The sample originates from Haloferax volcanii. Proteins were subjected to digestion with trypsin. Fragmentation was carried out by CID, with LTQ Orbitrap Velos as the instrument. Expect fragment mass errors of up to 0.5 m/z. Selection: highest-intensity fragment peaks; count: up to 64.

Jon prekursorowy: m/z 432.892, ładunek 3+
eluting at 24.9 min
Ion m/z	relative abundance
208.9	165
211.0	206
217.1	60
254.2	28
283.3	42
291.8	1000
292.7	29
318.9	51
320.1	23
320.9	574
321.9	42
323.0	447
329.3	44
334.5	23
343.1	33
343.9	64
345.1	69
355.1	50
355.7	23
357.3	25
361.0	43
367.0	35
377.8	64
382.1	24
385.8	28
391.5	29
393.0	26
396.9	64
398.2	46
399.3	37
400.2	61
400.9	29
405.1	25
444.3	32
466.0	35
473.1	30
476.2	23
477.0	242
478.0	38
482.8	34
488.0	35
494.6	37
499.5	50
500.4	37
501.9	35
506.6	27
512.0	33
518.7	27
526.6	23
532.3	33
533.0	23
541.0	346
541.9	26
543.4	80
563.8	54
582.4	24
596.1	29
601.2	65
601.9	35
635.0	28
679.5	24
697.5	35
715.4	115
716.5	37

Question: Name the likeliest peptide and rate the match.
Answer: SEQVVGDPRPGR (very strong)

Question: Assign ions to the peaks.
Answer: 217.1 = b2; 291.8 = y5++ or b6-H2O++; 329.3 = y3; 345.1 = b3; 444.3 = b4; 477.0 = y9++; 541.0 = y10++; 543.4 = b5; 582.4 = y5; 697.5 = y6; 715.4 = b7; 716.5 = b7 isotope

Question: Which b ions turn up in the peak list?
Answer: b2, b3, b4, b5 and b7.

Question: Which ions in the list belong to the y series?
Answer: y3, y5, y6, y9 and y10.